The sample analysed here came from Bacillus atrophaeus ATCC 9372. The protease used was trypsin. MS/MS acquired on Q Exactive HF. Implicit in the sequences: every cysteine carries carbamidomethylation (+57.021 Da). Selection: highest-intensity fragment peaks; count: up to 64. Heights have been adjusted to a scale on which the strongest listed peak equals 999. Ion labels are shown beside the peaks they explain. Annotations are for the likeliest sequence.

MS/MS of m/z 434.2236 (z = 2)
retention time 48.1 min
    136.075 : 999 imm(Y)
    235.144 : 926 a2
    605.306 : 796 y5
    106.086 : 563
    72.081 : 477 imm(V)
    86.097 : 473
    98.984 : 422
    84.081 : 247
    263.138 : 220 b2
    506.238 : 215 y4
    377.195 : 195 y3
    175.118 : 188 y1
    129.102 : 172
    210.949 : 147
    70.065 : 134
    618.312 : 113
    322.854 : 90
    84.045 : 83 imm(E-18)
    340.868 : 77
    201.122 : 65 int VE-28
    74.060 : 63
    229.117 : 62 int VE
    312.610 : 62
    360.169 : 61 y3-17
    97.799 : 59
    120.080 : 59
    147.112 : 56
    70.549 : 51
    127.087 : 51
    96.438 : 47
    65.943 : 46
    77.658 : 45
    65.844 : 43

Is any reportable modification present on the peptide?
The answer is no.

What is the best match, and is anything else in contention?
YVVEAMR
Posterior probability: 0.99

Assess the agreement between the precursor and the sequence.
We calculate m/z 434.2233, so the error is +0.7 ppm.

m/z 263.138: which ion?
m/z 263.138 is labelled b2, which refers to the first 2 residues (YV), charge 1+.

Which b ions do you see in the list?
b2.

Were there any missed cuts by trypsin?
No site was missed.